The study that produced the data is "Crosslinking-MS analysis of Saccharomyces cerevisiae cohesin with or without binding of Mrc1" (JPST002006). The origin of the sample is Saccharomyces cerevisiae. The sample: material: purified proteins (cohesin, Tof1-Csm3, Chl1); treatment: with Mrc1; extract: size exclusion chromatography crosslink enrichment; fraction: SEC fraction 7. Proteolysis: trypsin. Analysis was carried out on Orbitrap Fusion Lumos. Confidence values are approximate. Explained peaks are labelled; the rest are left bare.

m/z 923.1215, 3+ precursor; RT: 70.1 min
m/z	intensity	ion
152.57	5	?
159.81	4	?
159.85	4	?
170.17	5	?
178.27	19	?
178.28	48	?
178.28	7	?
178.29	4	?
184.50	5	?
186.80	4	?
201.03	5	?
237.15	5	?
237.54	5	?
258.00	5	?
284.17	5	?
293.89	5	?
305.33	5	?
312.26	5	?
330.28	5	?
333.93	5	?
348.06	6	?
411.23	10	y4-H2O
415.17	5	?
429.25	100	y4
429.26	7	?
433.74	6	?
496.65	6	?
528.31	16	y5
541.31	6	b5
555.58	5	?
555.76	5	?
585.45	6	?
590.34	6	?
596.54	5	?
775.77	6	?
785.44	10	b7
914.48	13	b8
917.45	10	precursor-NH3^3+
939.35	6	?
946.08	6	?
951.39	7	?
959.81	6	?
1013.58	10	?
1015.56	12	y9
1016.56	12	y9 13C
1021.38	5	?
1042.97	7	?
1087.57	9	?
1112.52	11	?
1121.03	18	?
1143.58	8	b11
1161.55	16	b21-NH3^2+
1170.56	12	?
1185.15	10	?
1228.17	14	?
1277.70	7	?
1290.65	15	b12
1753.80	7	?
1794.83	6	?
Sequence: GDIVRMLETAGFSM[+15.9949]NNPYNIVPQGK (confidence 0.90)
PTMs: oxidation on M14
Molecular formula: C120H191N33O38S2
Intensity explained: 39%
Cleavages seen: 8 of 24
Measured neutral mass: 2766.343 Da
Order not shown by the fragments: G1-R5, M6-L7, T9-G11, S13-N16, P17-I20, P22-K25